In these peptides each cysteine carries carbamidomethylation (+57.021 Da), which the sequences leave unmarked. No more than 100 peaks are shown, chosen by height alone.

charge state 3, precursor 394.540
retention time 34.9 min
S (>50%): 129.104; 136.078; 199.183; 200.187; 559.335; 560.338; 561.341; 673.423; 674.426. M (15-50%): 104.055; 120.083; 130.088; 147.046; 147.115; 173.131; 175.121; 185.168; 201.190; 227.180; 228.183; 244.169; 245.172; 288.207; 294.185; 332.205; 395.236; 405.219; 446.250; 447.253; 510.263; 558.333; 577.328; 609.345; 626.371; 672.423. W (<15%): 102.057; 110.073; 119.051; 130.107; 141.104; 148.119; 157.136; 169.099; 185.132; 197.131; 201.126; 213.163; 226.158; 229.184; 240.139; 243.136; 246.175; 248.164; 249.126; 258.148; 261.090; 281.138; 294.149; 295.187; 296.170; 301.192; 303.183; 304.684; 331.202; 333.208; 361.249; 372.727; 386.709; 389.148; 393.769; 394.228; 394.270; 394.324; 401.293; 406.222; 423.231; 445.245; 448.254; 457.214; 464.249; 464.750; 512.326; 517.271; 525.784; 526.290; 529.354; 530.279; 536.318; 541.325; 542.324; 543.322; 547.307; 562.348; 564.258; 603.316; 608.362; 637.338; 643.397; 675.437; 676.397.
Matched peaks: 147.115 y1; 294.185 y2; 423.231 y3; 536.318 y4; 525.784 y8 2+; 129.104 y1-H2O; 130.088 y1-NH3; 405.219 y3-H2O; 517.271 y8-NH3 2+; 102.057 immonium E; 104.055 immonium M; 120.083 immonium F; 130.107 y1-H2O isotope; 148.119 y1 isotope; 295.187 y2 isotope; 406.222 y3-H2O isotope; 526.290 y8 2+ isotope
Top hit: MKEQEIEFK (90%)
Mods: none; Calculated mass: 1180.5798 Da; Share of listed intensity explained: 18%; Cleavages seen: 5 of 8; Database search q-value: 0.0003; Neutral mass: 1180.598 Da; Stretches of unproven order: K2-E5

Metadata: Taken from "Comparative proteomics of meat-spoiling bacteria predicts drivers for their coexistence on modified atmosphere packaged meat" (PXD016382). Experimental condition: material: bacterial cells; medium: meat simulation medium; time: exponential growth phase. The peptides come from proteins digested with trypsin. Mass spectrometer: Q Exactive HF-X. Fragmentation method: HCD.